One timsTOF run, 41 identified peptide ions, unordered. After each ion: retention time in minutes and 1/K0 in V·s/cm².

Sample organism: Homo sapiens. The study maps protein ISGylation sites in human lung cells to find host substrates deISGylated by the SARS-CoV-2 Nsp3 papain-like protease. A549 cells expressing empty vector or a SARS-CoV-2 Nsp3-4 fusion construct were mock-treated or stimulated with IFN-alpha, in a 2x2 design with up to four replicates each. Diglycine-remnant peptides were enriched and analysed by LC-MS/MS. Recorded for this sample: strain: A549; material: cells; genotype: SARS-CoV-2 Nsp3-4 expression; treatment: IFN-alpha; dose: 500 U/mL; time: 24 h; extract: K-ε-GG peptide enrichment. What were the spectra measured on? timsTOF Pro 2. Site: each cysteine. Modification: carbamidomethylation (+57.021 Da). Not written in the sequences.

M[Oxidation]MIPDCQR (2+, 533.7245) RT 22.3 min; 1/K0 = 0.804
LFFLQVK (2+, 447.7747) RT 42.6 min; 1/K0 = 0.785
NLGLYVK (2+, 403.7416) RT 30.5 min; 1/K0 = 0.753
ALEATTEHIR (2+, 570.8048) RT 21.1 min; 1/K0 = 0.876
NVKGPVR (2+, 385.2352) RT 13.9 min; 1/K0 = 0.707
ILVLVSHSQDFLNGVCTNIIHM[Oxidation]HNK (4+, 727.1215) RT 41.1 min; 1/K0 = 0.886
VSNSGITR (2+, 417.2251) RT 15.7 min; 1/K0 = 0.712
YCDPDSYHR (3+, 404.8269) RT 18.7 min; 1/K0 = 0.713
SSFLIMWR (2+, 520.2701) RT 44.7 min; 1/K0 = 0.826
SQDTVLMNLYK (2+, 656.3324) RT 37.4 min; 1/K0 = 0.907
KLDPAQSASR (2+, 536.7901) RT 15.8 min; 1/K0 = 0.814
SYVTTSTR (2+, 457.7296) RT 18.3 min; 1/K0 = 0.781
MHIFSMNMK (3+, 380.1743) RT 33.2 min; 1/K0 = 0.725
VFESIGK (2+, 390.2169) RT 24.7 min; 1/K0 = 0.727
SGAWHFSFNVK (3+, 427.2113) RT 37.2 min; 1/K0 = 0.758
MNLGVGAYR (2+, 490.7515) RT 30.1 min; 1/K0 = 0.801
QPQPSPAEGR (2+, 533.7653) RT 15.8 min; 1/K0 = 0.805
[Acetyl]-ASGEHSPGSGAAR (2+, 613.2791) RT 15.4 min; 1/K0 = 0.865
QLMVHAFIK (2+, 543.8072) RT 32.6 min; 1/K0 = 0.851
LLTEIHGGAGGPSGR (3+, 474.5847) RT 24.2 min; 1/K0 = 0.729
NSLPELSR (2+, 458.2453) RT 27.0 min; 1/K0 = 0.767
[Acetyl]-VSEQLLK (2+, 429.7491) RT 26.5 min; 1/K0 = 0.767
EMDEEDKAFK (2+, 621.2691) RT 21.0 min; 1/K0 = 0.908
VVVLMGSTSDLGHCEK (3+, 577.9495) RT 31.1 min; 1/K0 = 0.844
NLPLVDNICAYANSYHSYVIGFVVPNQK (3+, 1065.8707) RT 51.6 min; 1/K0 = 1.039
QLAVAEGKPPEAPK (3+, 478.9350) RT 24.2 min; 1/K0 = 0.846
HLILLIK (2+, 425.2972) RT 34.3 min; 1/K0 = 0.816
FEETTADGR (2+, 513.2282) RT 17.9 min; 1/K0 = 0.806
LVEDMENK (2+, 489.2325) RT 20.6 min; 1/K0 = 0.780
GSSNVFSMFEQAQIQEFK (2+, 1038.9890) RT 48.1 min; 1/K0 = 1.146
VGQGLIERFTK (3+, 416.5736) RT 29.8 min; 1/K0 = 0.720
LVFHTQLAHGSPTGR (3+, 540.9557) RT 25.9 min; 1/K0 = 0.806
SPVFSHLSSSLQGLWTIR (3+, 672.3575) RT 46.7 min; 1/K0 = 0.919
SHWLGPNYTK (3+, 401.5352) RT 25.9 min; 1/K0 = 0.709
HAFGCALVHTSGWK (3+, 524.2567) RT 28.9 min; 1/K0 = 0.809
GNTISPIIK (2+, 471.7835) RT 29.1 min; 1/K0 = 0.779
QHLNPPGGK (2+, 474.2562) RT 15.6 min; 1/K0 = 0.790
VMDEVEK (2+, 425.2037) RT 18.8 min; 1/K0 = 0.752
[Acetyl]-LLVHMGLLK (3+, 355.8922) RT 35.5 min; 1/K0 = 0.731
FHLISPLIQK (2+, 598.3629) RT 36.8 min; 1/K0 = 0.895
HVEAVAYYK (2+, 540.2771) RT 22.2 min; 1/K0 = 0.855